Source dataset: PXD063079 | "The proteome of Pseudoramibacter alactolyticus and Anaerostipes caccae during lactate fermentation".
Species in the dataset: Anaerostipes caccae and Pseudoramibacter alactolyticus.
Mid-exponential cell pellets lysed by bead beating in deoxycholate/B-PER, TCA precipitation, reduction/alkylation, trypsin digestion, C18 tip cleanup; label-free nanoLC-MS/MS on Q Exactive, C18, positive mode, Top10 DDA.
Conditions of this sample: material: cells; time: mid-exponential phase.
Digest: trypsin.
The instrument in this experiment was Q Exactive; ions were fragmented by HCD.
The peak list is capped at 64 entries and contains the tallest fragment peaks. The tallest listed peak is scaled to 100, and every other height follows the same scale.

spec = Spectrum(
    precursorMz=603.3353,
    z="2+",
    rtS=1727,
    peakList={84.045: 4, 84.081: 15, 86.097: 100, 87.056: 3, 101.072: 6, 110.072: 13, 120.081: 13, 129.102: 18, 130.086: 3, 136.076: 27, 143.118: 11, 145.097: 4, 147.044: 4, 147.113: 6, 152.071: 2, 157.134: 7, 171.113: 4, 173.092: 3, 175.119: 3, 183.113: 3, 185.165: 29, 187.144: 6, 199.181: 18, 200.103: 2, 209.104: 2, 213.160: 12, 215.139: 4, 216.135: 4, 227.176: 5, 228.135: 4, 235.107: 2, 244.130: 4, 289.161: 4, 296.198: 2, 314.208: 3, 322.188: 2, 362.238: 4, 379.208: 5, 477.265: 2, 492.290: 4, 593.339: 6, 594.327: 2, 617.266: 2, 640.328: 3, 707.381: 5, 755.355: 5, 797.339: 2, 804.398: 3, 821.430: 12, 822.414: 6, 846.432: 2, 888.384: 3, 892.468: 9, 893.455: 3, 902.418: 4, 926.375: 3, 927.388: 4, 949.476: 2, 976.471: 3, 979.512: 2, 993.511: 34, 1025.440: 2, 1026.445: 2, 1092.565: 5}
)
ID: IVTANNTIGRF
Conf.: 99%
Error: -0.3 ppm
Share of listed intensity explained: 58%
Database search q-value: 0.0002
Organism: Pseudoramibacter alactolyticus
Observed mass: 1204.656 Da
Order not fixed by the main ion series: R10-F11
Marked peaks: imm. L/I at 86.097, y9 at 993.511, a2 at 185.165, imm. F at 120.081, b2 at 213.160, y7 at 821.430, internal IG-28 at 143.118, y8 at 892.468, internal TI-28 at 187.144, y5 at 593.339, y10 at 1092.565, y6 at 707.381, y3 at 379.208, internal TI at 215.139, internal IG at 171.113, internal TA-28 at 145.097, y4 at 492.290, imm. N at 87.056, internal TA at 173.092, y9-17 at 976.471, y7-17 at 804.398, b3 at 314.208, precursor-18^2 at 594.327, b3-18 at 296.198, y2 at 322.188